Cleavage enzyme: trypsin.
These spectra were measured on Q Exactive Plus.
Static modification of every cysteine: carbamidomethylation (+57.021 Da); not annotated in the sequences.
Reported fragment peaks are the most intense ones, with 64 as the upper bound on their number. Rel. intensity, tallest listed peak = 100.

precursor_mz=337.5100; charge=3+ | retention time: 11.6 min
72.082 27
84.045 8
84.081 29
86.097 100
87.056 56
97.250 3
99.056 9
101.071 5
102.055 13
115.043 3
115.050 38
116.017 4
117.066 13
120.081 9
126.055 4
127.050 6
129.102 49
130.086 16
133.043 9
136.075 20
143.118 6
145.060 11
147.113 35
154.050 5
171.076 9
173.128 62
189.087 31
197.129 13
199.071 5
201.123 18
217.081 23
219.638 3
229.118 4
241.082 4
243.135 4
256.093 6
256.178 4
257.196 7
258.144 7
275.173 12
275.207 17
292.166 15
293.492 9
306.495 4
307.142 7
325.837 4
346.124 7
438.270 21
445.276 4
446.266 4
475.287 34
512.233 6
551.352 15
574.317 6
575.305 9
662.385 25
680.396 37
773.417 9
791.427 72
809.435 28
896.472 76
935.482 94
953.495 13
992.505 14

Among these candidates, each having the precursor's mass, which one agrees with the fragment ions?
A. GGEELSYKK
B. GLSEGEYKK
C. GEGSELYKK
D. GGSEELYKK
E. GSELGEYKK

D
Ion matches (b and y): 7 for A, 6 for B, 7 for C, 10 for D and 6 for E.

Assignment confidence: secure, 99%
Fragment ions:
ion	m/z
y1	147.11
y2	275.21
y3	438.27
y3^2+	219.64
y4	551.35
y5	680.40
y6	809.44
y7	896.47
y8	953.50
b2	115.05
y1-H2O	129.10
y1-NH3	130.09
y2-H2O	257.20
y5-H2O	662.39
y6-H2O	791.43
y8-H2O	935.48
a2	87.06
internal GS-CO	117.07
internal GS-H2O	127.05
internal GS	145.06
internal SE-CO	189.09
internal SE-H2O	199.07
internal SE	217.08
internal EL	243.14
internal YK	292.17
internal SEE	346.12
imm(E-H2O)	84.05
imm(K-NH3)	84.08
imm(L/I)	86.10
imm(E)	102.06
imm(Y)	136.08